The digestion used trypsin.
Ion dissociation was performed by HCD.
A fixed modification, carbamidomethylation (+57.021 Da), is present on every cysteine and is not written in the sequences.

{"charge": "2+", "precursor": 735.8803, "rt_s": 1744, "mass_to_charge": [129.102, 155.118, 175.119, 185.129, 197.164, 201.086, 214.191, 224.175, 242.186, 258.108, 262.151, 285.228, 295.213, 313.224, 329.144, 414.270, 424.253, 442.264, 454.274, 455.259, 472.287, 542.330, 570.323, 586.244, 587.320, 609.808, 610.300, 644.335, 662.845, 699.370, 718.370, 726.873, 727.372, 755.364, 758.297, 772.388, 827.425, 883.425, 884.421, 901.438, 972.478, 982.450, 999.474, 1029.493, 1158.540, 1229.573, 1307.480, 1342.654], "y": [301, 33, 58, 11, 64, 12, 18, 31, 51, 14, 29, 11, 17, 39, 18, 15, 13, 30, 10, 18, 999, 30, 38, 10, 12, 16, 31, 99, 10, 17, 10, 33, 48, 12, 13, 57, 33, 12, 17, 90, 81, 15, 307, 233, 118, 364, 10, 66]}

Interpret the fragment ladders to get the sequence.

The precursor appears at m/z 735.8803 with charge 2+; its neutral mass is 1469.746 Da.

y ladder from the C-terminus, baseline water + proton = 19.018:
y1 175.119: +156.101 = R
y2 262.151: +87.032 = S
y4 472.287: +210.136 = tentatively L/I + P, order unknown
y5 587.320: +115.033 = D
y6 644.335: +57.015 = G
y7 772.388: +128.053 = Q
y8 901.438: +129.050 = tentatively E
y9 972.478: +71.040 = A
y10 1029.493: +57.015 = G
y11 1158.540: +129.047 = E
y12 1229.573: +71.033 = A
y13 1342.654: +113.081 = L/I
Last y ion to whole peptide (MH+): 128.10 = K

b ions, from the N-terminus, starting at a proton (1.007):
b2 242.186: +241.179 = tentatively K + L/I, order unknown
b3 313.224: +71.038 = A
b4 442.264: +129.040 = E
b(n) 570.323: +128.059 = tentatively Q, or A + G, order unknown
b(n) 699.370: +129.047 = tentatively E
b(n) 827.425: +128.055 = Q
b(n) 999.474: +172.049 = tentatively D + G, order unknown

Together the steps give KLAEGA[129.047 Da]QGD[210.136 Da]SR, with each open stretch written as its mass. L stands for leucine or isoleucine, which have the same mass.

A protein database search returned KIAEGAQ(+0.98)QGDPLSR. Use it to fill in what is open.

129.047 = Q(+0.98) (calculated 129.043)
210.136 = PL (calculated 210.137)
The peptide's calculated mass is 1469.747 Da.

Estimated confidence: 99%
Fragment matches: 175.119 -> y1 +R, 262.151 -> y2 +S, 472.287 -> y4 +PL, 587.320 -> y5 +D, 644.335 -> y6 +G, 772.388 -> y7 +Q, 901.438 -> y8 +Q(+0.98), 972.478 -> y9 +A, 1029.493 -> y10 +G, 1158.540 -> y11 +E, 1229.573 -> y12 +A, 1342.654 -> y13 +I, 242.186 -> b2 +KI, 313.224 -> b3 +A, 442.264 -> b4 +E, 570.323 -> b6 +GA, 699.370 -> b7 +Q(+0.98), 827.425 -> b8 +Q, 999.474 -> b10 +GD, 454.274 -> y4-H2O, 455.259 -> y4-NH3, 755.364 -> y7-NH3, 883.425 -> y8-H2O, 224.175 -> b2-H2O, 295.213 -> b3-H2O, 424.253 -> b4-H2O, 982.450 -> b10-NH3, 214.191 -> a2, 285.228 -> a3, 414.270 -> a4, 542.330 -> a6, 726.873 -> precursor-H2O^2, 727.372 -> precursor-NH3^2, 185.129 -> int IA, 201.086 -> int AE, 258.108 -> int Q(+0.98)Q, 329.144 -> int AQ(+0.98)Q